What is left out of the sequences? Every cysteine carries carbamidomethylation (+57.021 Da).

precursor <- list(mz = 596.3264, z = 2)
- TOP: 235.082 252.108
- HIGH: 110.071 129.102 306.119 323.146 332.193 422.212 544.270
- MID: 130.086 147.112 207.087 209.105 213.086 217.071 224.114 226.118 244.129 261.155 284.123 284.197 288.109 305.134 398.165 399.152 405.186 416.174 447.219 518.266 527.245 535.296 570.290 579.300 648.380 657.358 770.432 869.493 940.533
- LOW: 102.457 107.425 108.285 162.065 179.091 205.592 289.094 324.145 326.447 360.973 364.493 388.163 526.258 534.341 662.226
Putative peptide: NHAVILPDANK [0.99]
Intensity explained: 80%; Cleavages seen: 9 of 10; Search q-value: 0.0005; Precursor neutral mass: 1190.638 Da
Peak annotations: 252.108 b2, 235.082 b2-NH3, 544.270 y5, 323.146 b3, 129.102 y1-H2O, 422.212 b4, 306.119 b3-NH3, 110.071 H immonium, 332.193 y3, 657.358 y6, 527.245 y5-NH3, 535.296 b5, 405.186 b4-NH3, 261.155 y2, 224.114 a2, 770.432 y7, 147.112 y1, 284.123 internal PDA, 130.086 y1-NH3, 305.134 b3-H2O, 284.197 internal AVI, 648.380 b6, 213.086 internal PD, 209.105 internal HA, 447.219 y4, 398.165 internal PDAN, 518.266 b5-NH3, 244.129 y2-NH3, 526.258 y5-H2O

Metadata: For digestion, trypsin was used. Spectra were recorded on Q Exactive using HCD fragmentation.